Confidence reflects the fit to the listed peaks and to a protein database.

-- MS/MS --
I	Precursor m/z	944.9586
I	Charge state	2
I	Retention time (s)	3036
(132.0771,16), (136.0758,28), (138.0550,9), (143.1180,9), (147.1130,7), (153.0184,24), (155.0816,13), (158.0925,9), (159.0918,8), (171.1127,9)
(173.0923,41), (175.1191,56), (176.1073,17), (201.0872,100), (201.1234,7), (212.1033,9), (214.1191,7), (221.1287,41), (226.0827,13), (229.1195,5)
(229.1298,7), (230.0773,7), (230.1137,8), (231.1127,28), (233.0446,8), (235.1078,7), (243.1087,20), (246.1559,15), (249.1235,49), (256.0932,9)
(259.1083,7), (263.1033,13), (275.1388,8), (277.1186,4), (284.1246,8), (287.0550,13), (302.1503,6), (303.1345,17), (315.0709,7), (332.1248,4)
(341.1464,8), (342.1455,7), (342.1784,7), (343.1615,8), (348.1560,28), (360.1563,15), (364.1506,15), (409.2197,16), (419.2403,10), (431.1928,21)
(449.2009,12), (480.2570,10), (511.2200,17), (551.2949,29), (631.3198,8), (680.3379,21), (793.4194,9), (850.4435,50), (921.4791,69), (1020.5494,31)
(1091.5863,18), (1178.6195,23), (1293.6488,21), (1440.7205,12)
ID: AEFTFDSAVAGLEAAYAR
Posterior probability: 0.99
Molecular formula: C85H125N21O28
Calculated mass: 1887.9003 Da
Error: +1.2 ppm
Bonds covered: 16 of 17
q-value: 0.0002
Species: Vibrio anguillarum
Observed mass: 1887.903 Da
Order taken from the database: A1-E2
Identified fragments: Imm-Y = 136.0758; internal AV-CO = 143.1180; y1-NH3 = 158.0925; internal AV = 171.1127; a2 = 173.0923; y1 = 175.1191; b2 = 201.0872; internal FT-CO = 221.1287; y2-NH3 = 229.1298; internal FT-H2O = 231.1127; internal AY = 235.1078; y2 = 246.1559; internal FT = 249.1235; internal EF-H2O = 259.1083; internal FD = 263.1033; internal EF = 277.1186; b3 = 348.1560; internal TFD = 364.1506; y3 = 409.2197; b4-H2O = 431.1928; b4 = 449.2009; y4 = 480.2570; internal FTFD = 511.2200; y5 = 551.2949; y6 = 680.3379; y7 = 793.4194; y8 = 850.4435; y9 = 921.4791; y10 = 1020.5494; y11 = 1091.5863; y12 = 1178.6195; y13 = 1293.6488; y14 = 1440.7205

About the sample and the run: The sample material stems from Vibrio anguillarum. Protease for the digest: trypsin. Acquisition details: instrument Q Exactive, fragmentation HCD.